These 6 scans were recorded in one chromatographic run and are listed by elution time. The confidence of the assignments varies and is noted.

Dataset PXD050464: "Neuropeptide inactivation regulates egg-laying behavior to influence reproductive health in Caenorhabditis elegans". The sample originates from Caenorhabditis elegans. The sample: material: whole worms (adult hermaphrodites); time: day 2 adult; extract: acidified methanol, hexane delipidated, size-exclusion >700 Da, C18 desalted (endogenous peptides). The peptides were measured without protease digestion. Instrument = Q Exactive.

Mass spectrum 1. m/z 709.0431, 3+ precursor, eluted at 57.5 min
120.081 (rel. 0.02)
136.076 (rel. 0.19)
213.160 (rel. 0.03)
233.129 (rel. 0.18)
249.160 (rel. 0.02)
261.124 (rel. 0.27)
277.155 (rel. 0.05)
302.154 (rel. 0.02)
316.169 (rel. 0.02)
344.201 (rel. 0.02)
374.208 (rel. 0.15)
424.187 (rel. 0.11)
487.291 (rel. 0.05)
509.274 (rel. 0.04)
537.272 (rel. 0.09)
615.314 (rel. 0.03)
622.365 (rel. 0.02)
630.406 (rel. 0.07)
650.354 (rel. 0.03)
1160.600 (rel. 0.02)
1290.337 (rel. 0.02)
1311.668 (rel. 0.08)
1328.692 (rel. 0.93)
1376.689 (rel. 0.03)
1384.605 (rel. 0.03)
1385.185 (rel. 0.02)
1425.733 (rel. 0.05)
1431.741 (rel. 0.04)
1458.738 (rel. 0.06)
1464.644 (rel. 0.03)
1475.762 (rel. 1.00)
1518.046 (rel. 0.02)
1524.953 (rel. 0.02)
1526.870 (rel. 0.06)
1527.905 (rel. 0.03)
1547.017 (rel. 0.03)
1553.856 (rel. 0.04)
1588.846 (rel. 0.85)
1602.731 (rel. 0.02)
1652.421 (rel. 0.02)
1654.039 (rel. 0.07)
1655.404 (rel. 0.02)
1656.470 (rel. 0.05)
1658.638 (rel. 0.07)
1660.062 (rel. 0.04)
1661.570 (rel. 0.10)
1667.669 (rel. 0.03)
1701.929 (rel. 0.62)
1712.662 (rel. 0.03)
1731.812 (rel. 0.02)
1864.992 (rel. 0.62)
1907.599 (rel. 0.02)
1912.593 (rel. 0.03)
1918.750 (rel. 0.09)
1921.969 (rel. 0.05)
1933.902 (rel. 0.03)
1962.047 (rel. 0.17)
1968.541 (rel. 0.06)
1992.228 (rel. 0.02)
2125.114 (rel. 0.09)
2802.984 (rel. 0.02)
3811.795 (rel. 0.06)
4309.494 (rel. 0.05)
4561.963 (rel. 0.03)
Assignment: YPYLIFPASPSSGDSRRLV 90%
Fragment annotation:
120.081 (rel. 0.02) imm. F
136.076 (rel. 0.19) imm. Y
213.160 (rel. 0.03) y(2)-H2O
233.129 (rel. 0.18) a(2)
249.160 (rel. 0.02) int. YL-CO
261.124 (rel. 0.27) b(2)
277.155 (rel. 0.05) int. YL
302.154 (rel. 0.02) unknown
316.169 (rel. 0.02) unknown
344.201 (rel. 0.02) unknown
374.208 (rel. 0.15) int. PYL
424.187 (rel. 0.11) b(3)
487.291 (rel. 0.05) int. PYLI
509.274 (rel. 0.04) a(4)
537.272 (rel. 0.09) b(4)
615.314 (rel. 0.03) unknown
622.365 (rel. 0.02) a(5)
630.406 (rel. 0.07) y(5)
650.354 (rel. 0.03) b(5)
1160.600 (rel. 0.02) y(11)
1290.337 (rel. 0.02) unknown
1311.668 (rel. 0.08) y(13)-NH3
1328.692 (rel. 0.93) y(13)
1376.689 (rel. 0.03) unknown
1384.605 (rel. 0.03) unknown
1385.185 (rel. 0.02) unknown
1425.733 (rel. 0.05) unknown
1431.741 (rel. 0.04) unknown
1458.738 (rel. 0.06) y(14)-NH3
1464.644 (rel. 0.03) unknown
1475.762 (rel. 1.00) y(14)
1518.046 (rel. 0.02) unknown
1524.953 (rel. 0.02) unknown
1526.870 (rel. 0.06) unknown
1527.905 (rel. 0.03) unknown
1547.017 (rel. 0.03) unknown
1553.856 (rel. 0.04) unknown
1588.846 (rel. 0.85) y(15)
1602.731 (rel. 0.02) unknown
1652.421 (rel. 0.02) unknown
1654.039 (rel. 0.07) unknown
1655.404 (rel. 0.02) unknown
1656.470 (rel. 0.05) unknown
1658.638 (rel. 0.07) unknown
1660.062 (rel. 0.04) unknown
1661.570 (rel. 0.10) unknown
1667.669 (rel. 0.03) unknown
1701.929 (rel. 0.62) y(16)
1712.662 (rel. 0.03) unknown
1731.812 (rel. 0.02) unknown
1864.992 (rel. 0.62) y(17)
1907.599 (rel. 0.02) unknown
1912.593 (rel. 0.03) unknown
1918.750 (rel. 0.09) unknown
1921.969 (rel. 0.05) unknown
1933.902 (rel. 0.03) unknown
1962.047 (rel. 0.17) y(18)
1968.541 (rel. 0.06) unknown
1992.228 (rel. 0.02) unknown
2125.114 (rel. 0.09) p
2802.984 (rel. 0.02) unknown
3811.795 (rel. 0.06) unknown
4309.494 (rel. 0.05) unknown
4561.963 (rel. 0.03) unknown

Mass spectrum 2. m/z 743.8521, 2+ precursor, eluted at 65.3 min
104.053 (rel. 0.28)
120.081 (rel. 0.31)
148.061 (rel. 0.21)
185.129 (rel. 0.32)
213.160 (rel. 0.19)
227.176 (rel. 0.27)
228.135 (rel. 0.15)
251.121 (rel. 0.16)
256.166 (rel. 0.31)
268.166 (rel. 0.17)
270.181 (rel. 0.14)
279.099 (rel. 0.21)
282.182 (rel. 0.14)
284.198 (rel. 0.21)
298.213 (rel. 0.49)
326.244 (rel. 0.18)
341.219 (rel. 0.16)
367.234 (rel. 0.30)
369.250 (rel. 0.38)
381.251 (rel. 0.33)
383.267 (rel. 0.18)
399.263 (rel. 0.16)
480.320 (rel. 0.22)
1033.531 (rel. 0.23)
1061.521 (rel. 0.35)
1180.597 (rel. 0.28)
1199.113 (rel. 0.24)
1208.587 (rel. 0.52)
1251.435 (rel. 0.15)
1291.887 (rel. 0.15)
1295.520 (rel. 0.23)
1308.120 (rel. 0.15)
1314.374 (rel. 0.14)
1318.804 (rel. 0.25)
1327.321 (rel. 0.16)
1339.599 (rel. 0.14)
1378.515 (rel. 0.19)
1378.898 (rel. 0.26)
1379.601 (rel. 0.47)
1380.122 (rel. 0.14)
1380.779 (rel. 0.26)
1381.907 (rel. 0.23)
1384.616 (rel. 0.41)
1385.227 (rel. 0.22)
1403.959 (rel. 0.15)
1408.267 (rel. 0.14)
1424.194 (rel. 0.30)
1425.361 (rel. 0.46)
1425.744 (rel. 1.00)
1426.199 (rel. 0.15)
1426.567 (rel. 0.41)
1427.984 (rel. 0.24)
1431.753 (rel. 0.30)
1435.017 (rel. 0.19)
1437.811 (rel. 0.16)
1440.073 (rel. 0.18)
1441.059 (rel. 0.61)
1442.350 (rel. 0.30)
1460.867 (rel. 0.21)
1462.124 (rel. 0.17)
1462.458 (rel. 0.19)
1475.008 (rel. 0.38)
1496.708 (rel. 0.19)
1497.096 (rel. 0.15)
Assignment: (pyro)-QPIDEERPIFME 40%
Fragment annotation:
104.053 (rel. 0.28) imm. M
120.081 (rel. 0.31) imm. F
148.061 (rel. 0.21) y(1)
185.129 (rel. 0.32) unknown
213.160 (rel. 0.19) unknown
227.176 (rel. 0.27) unknown
228.135 (rel. 0.15) unknown
251.121 (rel. 0.16) unknown
256.166 (rel. 0.31) unknown
268.166 (rel. 0.17) unknown
270.181 (rel. 0.14) unknown
279.099 (rel. 0.21) y(2)
282.182 (rel. 0.14) unknown
284.198 (rel. 0.21) unknown
298.213 (rel. 0.49) unknown
326.244 (rel. 0.18) unknown
341.219 (rel. 0.16) unknown
367.234 (rel. 0.30) unknown
369.250 (rel. 0.38) unknown
381.251 (rel. 0.33) unknown
383.267 (rel. 0.18) unknown
399.263 (rel. 0.16) unknown
480.320 (rel. 0.22) unknown
1033.531 (rel. 0.23) a(9)
1061.521 (rel. 0.35) b(9)
1180.597 (rel. 0.28) a(10)
1199.113 (rel. 0.24) unknown
1208.587 (rel. 0.52) b(10)
1251.435 (rel. 0.15) unknown
1291.887 (rel. 0.15) unknown
1295.520 (rel. 0.23) unknown
1308.120 (rel. 0.15) unknown
1314.374 (rel. 0.14) unknown
1318.804 (rel. 0.25) unknown
1327.321 (rel. 0.16) unknown
1339.599 (rel. 0.14) unknown
1378.515 (rel. 0.19) unknown
1378.898 (rel. 0.26) unknown
1379.601 (rel. 0.47) unknown
1380.122 (rel. 0.14) unknown
1380.779 (rel. 0.26) unknown
1381.907 (rel. 0.23) unknown
1384.616 (rel. 0.41) unknown
1385.227 (rel. 0.22) unknown
1403.959 (rel. 0.15) unknown
1408.267 (rel. 0.14) unknown
1424.194 (rel. 0.30) unknown
1425.361 (rel. 0.46) unknown
1425.744 (rel. 1.00) unknown
1426.199 (rel. 0.15) unknown
1426.567 (rel. 0.41) unknown
1427.984 (rel. 0.24) unknown
1431.753 (rel. 0.30) unknown
1435.017 (rel. 0.19) unknown
1437.811 (rel. 0.16) unknown
1440.073 (rel. 0.18) unknown
1441.059 (rel. 0.61) unknown
1442.350 (rel. 0.30) unknown
1460.867 (rel. 0.21) unknown
1462.124 (rel. 0.17) unknown
1462.458 (rel. 0.19) unknown
1475.008 (rel. 0.38) unknown
1496.708 (rel. 0.19) unknown
1497.096 (rel. 0.15) unknown

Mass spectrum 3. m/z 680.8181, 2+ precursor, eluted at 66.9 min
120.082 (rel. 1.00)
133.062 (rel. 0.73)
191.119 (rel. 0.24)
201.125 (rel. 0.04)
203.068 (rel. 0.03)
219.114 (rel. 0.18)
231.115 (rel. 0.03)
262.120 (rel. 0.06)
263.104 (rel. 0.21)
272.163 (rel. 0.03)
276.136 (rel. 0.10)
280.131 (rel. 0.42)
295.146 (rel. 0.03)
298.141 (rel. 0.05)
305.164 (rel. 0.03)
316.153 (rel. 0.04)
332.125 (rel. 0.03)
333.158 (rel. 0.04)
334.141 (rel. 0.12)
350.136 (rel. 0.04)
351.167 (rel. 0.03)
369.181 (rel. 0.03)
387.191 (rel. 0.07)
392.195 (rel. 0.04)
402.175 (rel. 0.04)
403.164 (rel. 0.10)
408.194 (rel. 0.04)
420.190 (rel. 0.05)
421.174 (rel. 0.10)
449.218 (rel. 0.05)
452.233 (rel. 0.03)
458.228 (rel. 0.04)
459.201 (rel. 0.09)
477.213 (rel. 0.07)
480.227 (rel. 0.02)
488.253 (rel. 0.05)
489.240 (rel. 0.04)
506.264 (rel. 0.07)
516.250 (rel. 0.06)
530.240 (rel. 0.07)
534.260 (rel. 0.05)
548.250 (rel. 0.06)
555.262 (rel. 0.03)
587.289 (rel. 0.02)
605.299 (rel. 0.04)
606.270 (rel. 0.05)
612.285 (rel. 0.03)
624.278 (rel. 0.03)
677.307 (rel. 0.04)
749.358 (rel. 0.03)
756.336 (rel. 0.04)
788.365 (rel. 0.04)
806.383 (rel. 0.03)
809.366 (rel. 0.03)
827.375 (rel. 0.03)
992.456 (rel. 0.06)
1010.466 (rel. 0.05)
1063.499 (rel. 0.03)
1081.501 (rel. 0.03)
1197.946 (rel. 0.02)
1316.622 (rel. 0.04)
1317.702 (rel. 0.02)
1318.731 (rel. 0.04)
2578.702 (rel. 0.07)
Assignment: AFDSLAGSGFGAFN 99%
Fragment annotation:
120.082 (rel. 1.00) imm. F
133.062 (rel. 0.73) y(1)
191.119 (rel. 0.24) a(2)
201.125 (rel. 0.04) int. SL
203.068 (rel. 0.03) int. DS
219.114 (rel. 0.18) b(2)
231.115 (rel. 0.03) unknown
262.120 (rel. 0.06) y(2)-H2O
263.104 (rel. 0.21) y(2)-NH3
272.163 (rel. 0.03) int. SLA
276.136 (rel. 0.10) int. FGA
280.131 (rel. 0.42) y(2)
295.146 (rel. 0.03) unknown
298.141 (rel. 0.05) int. DSL-H2O
305.164 (rel. 0.03) unknown
316.153 (rel. 0.04) int. DSL
332.125 (rel. 0.03) int. FDS-H2O
333.158 (rel. 0.04) y(3)-H2O
334.141 (rel. 0.12) b(3)
350.136 (rel. 0.04) int. FDS
351.167 (rel. 0.03) y(3)
369.181 (rel. 0.03) unknown
387.191 (rel. 0.07) int. DSLA
392.195 (rel. 0.04) unknown
402.175 (rel. 0.04) unknown
403.164 (rel. 0.10) b(4)-H2O
408.194 (rel. 0.04) y(4)
420.190 (rel. 0.05) unknown
421.174 (rel. 0.10) b(4)
449.218 (rel. 0.05) unknown
452.233 (rel. 0.03) unknown
458.228 (rel. 0.04) unknown
459.201 (rel. 0.09) unknown
477.213 (rel. 0.07) unknown
480.227 (rel. 0.02) unknown
488.253 (rel. 0.05) unknown
489.240 (rel. 0.04) unknown
506.264 (rel. 0.07) a(5)
516.250 (rel. 0.06) b(5)-H2O
530.240 (rel. 0.07) unknown
534.260 (rel. 0.05) b(5)
548.250 (rel. 0.06) unknown
555.262 (rel. 0.03) y(5)
587.289 (rel. 0.02) b(6)-H2O
605.299 (rel. 0.04) b(6)
606.270 (rel. 0.05) unknown
612.285 (rel. 0.03) y(6)
624.278 (rel. 0.03) unknown
677.307 (rel. 0.04) unknown
749.358 (rel. 0.03) b(8)
756.336 (rel. 0.04) y(8)
788.365 (rel. 0.04) b(9)-H2O
806.383 (rel. 0.03) b(9)
809.366 (rel. 0.03) y(9)-H2O
827.375 (rel. 0.03) y(9)
992.456 (rel. 0.06) b(11)-H2O
1010.466 (rel. 0.05) b(11)
1063.499 (rel. 0.03) b(12)-H2O
1081.501 (rel. 0.03) b(12)
1197.946 (rel. 0.02) unknown
1316.622 (rel. 0.04) unknown
1317.702 (rel. 0.02) unknown
1318.731 (rel. 0.04) unknown
2578.702 (rel. 0.07) unknown

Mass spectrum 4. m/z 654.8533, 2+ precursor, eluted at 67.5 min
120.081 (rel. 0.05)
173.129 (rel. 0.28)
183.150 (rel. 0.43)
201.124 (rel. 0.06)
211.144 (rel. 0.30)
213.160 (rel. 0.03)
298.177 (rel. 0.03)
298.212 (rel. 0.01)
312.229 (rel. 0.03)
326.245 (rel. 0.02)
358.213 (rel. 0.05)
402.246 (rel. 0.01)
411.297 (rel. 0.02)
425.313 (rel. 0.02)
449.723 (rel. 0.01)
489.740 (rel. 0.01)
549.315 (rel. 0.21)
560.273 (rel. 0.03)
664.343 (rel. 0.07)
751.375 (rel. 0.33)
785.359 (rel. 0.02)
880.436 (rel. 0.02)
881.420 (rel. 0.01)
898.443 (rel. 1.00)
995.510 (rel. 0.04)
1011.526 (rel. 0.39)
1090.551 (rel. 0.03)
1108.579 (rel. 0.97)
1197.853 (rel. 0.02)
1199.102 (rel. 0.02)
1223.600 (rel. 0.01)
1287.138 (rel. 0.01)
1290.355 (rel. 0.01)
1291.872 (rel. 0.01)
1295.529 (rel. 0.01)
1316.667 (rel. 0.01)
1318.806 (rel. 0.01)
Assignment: unknown

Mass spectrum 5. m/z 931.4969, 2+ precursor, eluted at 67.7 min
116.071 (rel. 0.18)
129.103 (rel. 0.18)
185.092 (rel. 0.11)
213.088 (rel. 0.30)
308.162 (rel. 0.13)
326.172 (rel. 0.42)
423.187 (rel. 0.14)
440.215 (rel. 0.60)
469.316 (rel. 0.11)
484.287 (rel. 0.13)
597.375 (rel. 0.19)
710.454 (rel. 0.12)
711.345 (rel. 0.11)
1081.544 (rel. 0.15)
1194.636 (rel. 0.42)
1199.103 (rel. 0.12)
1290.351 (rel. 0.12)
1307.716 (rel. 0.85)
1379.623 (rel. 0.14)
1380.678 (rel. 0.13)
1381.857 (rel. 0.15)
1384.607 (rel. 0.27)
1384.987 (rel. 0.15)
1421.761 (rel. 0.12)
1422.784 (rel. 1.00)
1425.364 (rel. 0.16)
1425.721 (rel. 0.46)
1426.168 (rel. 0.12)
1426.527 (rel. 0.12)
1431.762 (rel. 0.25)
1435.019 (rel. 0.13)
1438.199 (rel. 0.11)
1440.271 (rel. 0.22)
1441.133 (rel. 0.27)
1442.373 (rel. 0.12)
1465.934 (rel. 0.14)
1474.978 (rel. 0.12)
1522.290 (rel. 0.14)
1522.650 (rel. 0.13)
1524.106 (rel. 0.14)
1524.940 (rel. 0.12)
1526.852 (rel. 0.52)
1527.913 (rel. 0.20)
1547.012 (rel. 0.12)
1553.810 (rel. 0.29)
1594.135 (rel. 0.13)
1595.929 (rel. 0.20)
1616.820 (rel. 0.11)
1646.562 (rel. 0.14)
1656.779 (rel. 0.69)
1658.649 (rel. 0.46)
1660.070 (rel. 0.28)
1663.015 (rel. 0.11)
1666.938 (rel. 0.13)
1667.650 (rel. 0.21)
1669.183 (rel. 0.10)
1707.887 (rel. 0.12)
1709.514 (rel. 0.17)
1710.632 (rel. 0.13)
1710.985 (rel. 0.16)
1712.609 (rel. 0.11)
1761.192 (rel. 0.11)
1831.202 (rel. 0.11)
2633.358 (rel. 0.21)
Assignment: DPLNPGEWQLGAGGKILP 60%
Fragment annotation:
116.071 (rel. 0.18) y(1)
129.103 (rel. 0.18) unknown
185.092 (rel. 0.11) a(2)
213.088 (rel. 0.30) b(2)
308.162 (rel. 0.13) b(3)-H2O
326.172 (rel. 0.42) b(3)
423.187 (rel. 0.14) b(4)-NH3
440.215 (rel. 0.60) b(4)
469.316 (rel. 0.11) unknown
484.287 (rel. 0.13) unknown
597.375 (rel. 0.19) unknown
710.454 (rel. 0.12) unknown
711.345 (rel. 0.11) int. PGEWQL
1081.544 (rel. 0.15) unknown
1194.636 (rel. 0.42) unknown
1199.103 (rel. 0.12) unknown
1290.351 (rel. 0.12) unknown
1307.716 (rel. 0.85) y(13)-H2O
1379.623 (rel. 0.14) unknown
1380.678 (rel. 0.13) unknown
1381.857 (rel. 0.15) unknown
1384.607 (rel. 0.27) unknown
1384.987 (rel. 0.15) unknown
1421.761 (rel. 0.12) unknown
1422.784 (rel. 1.00) y(14)
1425.364 (rel. 0.16) unknown
1425.721 (rel. 0.46) unknown
1426.168 (rel. 0.12) unknown
1426.527 (rel. 0.12) unknown
1431.762 (rel. 0.25) unknown
1435.019 (rel. 0.13) unknown
1438.199 (rel. 0.11) unknown
1440.271 (rel. 0.22) unknown
1441.133 (rel. 0.27) unknown
1442.373 (rel. 0.12) unknown
1465.934 (rel. 0.14) unknown
1474.978 (rel. 0.12) unknown
1522.290 (rel. 0.14) unknown
1522.650 (rel. 0.13) unknown
1524.106 (rel. 0.14) unknown
1524.940 (rel. 0.12) unknown
1526.852 (rel. 0.52) unknown
1527.913 (rel. 0.20) unknown
1547.012 (rel. 0.12) unknown
1553.810 (rel. 0.29) unknown
1594.135 (rel. 0.13) unknown
1595.929 (rel. 0.20) unknown
1616.820 (rel. 0.11) b(16)-NH3
1646.562 (rel. 0.14) unknown
1656.779 (rel. 0.69) unknown
1658.649 (rel. 0.46) unknown
1660.070 (rel. 0.28) unknown
1663.015 (rel. 0.11) unknown
1666.938 (rel. 0.13) unknown
1667.650 (rel. 0.21) unknown
1669.183 (rel. 0.10) unknown
1707.887 (rel. 0.12) unknown
1709.514 (rel. 0.17) unknown
1710.632 (rel. 0.13) unknown
1710.985 (rel. 0.16) unknown
1712.609 (rel. 0.11) unknown
1761.192 (rel. 0.11) unknown
1831.202 (rel. 0.11) unknown
2633.358 (rel. 0.21) unknown

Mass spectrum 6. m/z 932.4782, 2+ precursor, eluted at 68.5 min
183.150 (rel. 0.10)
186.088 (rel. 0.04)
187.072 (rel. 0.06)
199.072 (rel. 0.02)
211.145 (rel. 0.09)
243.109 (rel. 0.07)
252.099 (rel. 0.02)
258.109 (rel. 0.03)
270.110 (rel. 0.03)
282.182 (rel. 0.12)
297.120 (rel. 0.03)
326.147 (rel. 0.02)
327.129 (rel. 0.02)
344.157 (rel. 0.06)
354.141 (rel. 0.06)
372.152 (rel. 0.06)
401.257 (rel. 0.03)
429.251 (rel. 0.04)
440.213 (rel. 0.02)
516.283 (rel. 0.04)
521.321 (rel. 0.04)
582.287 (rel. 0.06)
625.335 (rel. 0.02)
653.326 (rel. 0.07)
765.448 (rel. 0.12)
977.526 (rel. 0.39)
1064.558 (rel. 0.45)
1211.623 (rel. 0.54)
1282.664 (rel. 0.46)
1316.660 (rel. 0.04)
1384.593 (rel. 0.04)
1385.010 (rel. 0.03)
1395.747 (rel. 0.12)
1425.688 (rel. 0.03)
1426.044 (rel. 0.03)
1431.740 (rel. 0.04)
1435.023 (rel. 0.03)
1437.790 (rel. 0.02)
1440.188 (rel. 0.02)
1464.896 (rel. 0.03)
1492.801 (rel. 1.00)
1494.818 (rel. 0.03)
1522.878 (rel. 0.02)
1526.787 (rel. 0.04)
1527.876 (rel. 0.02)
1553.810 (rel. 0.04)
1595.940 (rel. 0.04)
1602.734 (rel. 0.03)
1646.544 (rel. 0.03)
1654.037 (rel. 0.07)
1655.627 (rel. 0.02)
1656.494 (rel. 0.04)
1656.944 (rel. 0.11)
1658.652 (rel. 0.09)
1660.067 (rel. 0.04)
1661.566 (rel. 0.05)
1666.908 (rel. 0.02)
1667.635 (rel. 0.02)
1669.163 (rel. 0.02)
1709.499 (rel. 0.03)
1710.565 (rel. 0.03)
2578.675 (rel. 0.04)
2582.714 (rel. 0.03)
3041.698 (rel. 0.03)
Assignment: GGAGEPLAFSPDMLSLRF-(amid) 99%
Fragment annotation:
183.150 (rel. 0.10) int. PL-CO
186.088 (rel. 0.04) b(3)
187.072 (rel. 0.06) int. GE
199.072 (rel. 0.02) unknown
211.145 (rel. 0.09) int. PL
243.109 (rel. 0.07) b(4)
252.099 (rel. 0.02) unknown
258.109 (rel. 0.03) int. AGE
270.110 (rel. 0.03) unknown
282.182 (rel. 0.12) int. PLA
297.120 (rel. 0.03) unknown
326.147 (rel. 0.02) unknown
327.129 (rel. 0.02) unknown
344.157 (rel. 0.06) a(5)
354.141 (rel. 0.06) b(5)-H2O
372.152 (rel. 0.06) b(5)
401.257 (rel. 0.03) unknown
429.251 (rel. 0.04) int. PLAF
440.213 (rel. 0.02) unknown
516.283 (rel. 0.04) int. PLAFS
521.321 (rel. 0.04) y(4)
582.287 (rel. 0.06) b(7)
625.335 (rel. 0.02) a(8)
653.326 (rel. 0.07) b(8)
765.448 (rel. 0.12) y(6)
977.526 (rel. 0.39) y(8)
1064.558 (rel. 0.45) y(9)
1211.623 (rel. 0.54) y(10)
1282.664 (rel. 0.46) y(11)
1316.660 (rel. 0.04) unknown
1384.593 (rel. 0.04) unknown
1385.010 (rel. 0.03) unknown
1395.747 (rel. 0.12) y(12)
1425.688 (rel. 0.03) unknown
1426.044 (rel. 0.03) unknown
1431.740 (rel. 0.04) unknown
1435.023 (rel. 0.03) unknown
1437.790 (rel. 0.02) unknown
1440.188 (rel. 0.02) unknown
1464.896 (rel. 0.03) unknown
1492.801 (rel. 1.00) y(13)
1494.818 (rel. 0.03) unknown
1522.878 (rel. 0.02) unknown
1526.787 (rel. 0.04) unknown
1527.876 (rel. 0.02) unknown
1553.810 (rel. 0.04) unknown
1595.940 (rel. 0.04) unknown
1602.734 (rel. 0.03) unknown
1646.544 (rel. 0.03) unknown
1654.037 (rel. 0.07) unknown
1655.627 (rel. 0.02) unknown
1656.494 (rel. 0.04) unknown
1656.944 (rel. 0.11) unknown
1658.652 (rel. 0.09) unknown
1660.067 (rel. 0.04) unknown
1661.566 (rel. 0.05) unknown
1666.908 (rel. 0.02) unknown
1667.635 (rel. 0.02) unknown
1669.163 (rel. 0.02) unknown
1709.499 (rel. 0.03) unknown
1710.565 (rel. 0.03) unknown
2578.675 (rel. 0.04) unknown
2582.714 (rel. 0.03) unknown
3041.698 (rel. 0.03) unknown